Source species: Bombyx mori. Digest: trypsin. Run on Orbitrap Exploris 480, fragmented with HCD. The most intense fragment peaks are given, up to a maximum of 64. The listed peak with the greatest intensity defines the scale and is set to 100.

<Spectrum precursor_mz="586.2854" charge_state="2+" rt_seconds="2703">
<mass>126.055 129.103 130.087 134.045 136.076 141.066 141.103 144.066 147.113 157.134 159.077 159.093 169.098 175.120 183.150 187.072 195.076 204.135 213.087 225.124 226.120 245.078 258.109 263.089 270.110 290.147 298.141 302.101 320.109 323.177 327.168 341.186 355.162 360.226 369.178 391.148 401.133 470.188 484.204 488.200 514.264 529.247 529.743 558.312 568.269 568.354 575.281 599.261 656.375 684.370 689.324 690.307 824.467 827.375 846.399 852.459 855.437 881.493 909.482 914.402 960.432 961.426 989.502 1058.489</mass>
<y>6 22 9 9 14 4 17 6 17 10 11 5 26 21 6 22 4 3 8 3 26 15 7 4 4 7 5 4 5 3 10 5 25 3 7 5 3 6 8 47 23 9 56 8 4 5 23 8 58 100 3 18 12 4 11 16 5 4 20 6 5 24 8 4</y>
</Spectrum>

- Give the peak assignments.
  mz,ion
134.045,y1 +D
263.089,y2 +E
320.109,y3 +G
391.148,y4 +A
488.200,y5 +P
514.264,b4
684.370,b6 +AV
852.459,b8 +PA
909.482,b9 +G
245.078,y2-H2O
302.101,y3-H2O
470.188,y5-H2O
568.269,b5-NH3
656.375,a6
824.467,a8
881.493,a9
226.120,internal-PAG
258.109,internal-AGE
355.162,internal-PAGE

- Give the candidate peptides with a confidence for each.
  RLEDAVPAGED [0.99]